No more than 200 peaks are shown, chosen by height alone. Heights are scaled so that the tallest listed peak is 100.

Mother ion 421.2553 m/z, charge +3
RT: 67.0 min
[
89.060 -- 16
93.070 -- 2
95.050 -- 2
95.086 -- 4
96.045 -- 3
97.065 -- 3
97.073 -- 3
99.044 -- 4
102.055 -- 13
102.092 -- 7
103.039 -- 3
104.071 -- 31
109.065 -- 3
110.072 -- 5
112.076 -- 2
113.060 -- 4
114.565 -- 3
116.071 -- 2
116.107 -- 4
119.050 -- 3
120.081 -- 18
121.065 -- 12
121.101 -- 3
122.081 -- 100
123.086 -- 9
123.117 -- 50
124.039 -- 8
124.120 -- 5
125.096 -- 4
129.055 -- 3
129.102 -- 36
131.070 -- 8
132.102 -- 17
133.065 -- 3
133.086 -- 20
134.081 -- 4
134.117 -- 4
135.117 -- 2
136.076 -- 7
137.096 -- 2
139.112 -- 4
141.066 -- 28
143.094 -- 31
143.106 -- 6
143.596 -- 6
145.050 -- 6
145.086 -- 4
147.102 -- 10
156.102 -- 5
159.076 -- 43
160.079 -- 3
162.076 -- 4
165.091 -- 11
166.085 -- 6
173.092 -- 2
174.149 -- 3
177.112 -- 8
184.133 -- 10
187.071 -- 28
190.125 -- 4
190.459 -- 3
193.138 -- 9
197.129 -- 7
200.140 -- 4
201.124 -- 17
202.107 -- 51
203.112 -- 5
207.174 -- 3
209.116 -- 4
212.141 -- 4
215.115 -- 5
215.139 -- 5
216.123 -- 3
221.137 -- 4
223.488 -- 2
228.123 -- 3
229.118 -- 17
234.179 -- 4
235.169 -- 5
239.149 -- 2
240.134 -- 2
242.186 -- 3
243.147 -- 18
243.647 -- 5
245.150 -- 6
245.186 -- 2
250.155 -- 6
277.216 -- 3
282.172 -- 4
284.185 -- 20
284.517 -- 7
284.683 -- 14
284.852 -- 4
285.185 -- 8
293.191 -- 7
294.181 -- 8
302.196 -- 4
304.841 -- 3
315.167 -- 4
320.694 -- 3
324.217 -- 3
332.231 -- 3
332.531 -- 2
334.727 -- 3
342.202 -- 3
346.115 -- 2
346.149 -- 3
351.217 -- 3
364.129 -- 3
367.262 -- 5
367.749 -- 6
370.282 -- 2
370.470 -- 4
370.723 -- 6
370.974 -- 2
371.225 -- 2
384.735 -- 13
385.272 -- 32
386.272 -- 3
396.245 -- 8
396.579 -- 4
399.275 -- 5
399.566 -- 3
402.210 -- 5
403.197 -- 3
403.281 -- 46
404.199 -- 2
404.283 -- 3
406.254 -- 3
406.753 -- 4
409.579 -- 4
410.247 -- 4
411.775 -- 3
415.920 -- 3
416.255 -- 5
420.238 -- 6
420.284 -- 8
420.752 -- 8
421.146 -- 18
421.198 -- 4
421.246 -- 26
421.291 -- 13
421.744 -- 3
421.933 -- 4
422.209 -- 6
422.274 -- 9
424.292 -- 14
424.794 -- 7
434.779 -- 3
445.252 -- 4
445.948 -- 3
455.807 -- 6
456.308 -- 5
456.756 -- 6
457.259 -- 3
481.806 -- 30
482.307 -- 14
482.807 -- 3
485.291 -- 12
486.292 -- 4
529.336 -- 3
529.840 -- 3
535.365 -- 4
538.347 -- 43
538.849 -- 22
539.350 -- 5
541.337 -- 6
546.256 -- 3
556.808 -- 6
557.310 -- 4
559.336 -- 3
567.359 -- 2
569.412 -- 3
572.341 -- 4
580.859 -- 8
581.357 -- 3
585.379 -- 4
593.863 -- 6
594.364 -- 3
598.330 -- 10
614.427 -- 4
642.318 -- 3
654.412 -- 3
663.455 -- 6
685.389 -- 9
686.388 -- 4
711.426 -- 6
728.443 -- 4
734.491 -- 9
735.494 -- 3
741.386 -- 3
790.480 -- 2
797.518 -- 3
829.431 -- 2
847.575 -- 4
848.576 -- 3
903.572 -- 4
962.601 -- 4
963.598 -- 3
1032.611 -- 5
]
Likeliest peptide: GEIDLAKLKKF (secure, 99%)
Chemical formula: C59H100N14O16
Monoisotopic mass: 1260.7442 Da
Precursor error: -0.1 ppm
Cleavages seen: 8 of 10
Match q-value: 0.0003
Taxon: Homo sapiens
Neutral mass: 1260.744 Da
Assigned peaks: immonium E at 102.055, immonium F at 120.081, a2 at 159.076, a2 13C at 160.079, y1 at 166.085, b2 at 187.071, y2 at 294.181, y5^2 at 332.231, y6^2 at 367.749, y7^2 at 424.292, y7^2 13C at 424.794, y8^2 at 481.806, y8^2 13C at 482.307, y8^2 13C2 at 482.807, y4 at 535.365, y9^2 at 538.347, y9^2 13C at 538.849, y9^2 13C2 at 539.350, y10-18^2 at 593.863, y10-18^2 13C at 594.364, y5 at 663.455, y6 at 734.491, y6 13C at 735.494, y7 at 847.575, y7 13C at 848.576, y8 at 962.601, y8 13C at 963.598

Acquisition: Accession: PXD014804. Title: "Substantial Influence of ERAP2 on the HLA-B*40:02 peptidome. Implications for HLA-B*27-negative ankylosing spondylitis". The sample originates from Homo sapiens. Recorded for this sample: strain: HMy2.C1R transfected with HLA-B*40:02; material: B lymphoblastoid cells; extract: HLA class I-bound peptides (W6/32 immunoaffinity, acid elution). The peptides were analyzed without enzymatic digestion. Note that the data were acquired on Q Exactive with HCD fragmentation.